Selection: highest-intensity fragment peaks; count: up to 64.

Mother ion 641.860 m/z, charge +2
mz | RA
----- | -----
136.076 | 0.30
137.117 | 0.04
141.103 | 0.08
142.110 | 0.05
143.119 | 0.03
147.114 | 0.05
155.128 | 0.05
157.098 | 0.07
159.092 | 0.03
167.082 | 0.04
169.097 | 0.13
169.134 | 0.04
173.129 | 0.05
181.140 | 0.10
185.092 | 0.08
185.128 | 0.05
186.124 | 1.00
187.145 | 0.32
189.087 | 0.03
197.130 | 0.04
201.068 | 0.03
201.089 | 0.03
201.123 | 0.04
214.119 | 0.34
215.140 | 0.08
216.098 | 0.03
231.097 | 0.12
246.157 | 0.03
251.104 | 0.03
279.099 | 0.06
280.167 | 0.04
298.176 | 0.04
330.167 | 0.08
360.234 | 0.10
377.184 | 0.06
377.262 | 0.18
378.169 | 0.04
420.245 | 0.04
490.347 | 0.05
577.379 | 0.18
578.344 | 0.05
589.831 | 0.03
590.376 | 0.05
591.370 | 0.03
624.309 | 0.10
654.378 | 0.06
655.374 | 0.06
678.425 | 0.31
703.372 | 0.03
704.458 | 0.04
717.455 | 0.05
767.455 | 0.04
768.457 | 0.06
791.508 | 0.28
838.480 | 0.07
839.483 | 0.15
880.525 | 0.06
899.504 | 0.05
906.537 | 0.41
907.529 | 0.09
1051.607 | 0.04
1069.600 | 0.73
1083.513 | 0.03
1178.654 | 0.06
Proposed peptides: {"NVYDLTSIPVR[+6.0201]": "99%"}
Matched intensity: 70%; Bond coverage: 8 of 10; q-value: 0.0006; From protein: FAS-associated factor 1 (FAF1, Q9UNN5); Observed mass: 1281.705 Da
Explained peaks:
- imm Y, 136.076
- int. PV-CO, 169.134
- int. SI-CO, 173.129
- y1, 181.140
- a2, 186.124
- int. LT-CO, 187.145
- int. TS, 189.087
- int. PV, 197.130
- int. SI, 201.123
- b2, 214.119
- int. LT, 215.140
- int. YD-CO, 251.104
- int. YD, 279.099
- int. SIP-H2O, 280.167
- int. SIP, 298.176
- int. DLT, 330.167
- y3-NH3, 360.234
- b3, 377.184
- y3, 377.262
- int. VYD, 378.169
- y4, 490.347
- y5, 577.379
- y6, 678.425
- y7, 791.508
- y8, 906.537
- y9, 1069.600

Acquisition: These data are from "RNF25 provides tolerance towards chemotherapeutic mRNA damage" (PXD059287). This sample is of Homo sapiens origin. Enzyme: trypsin. The spectra come from Q Exactive Plus, and fragmentation was by HCD.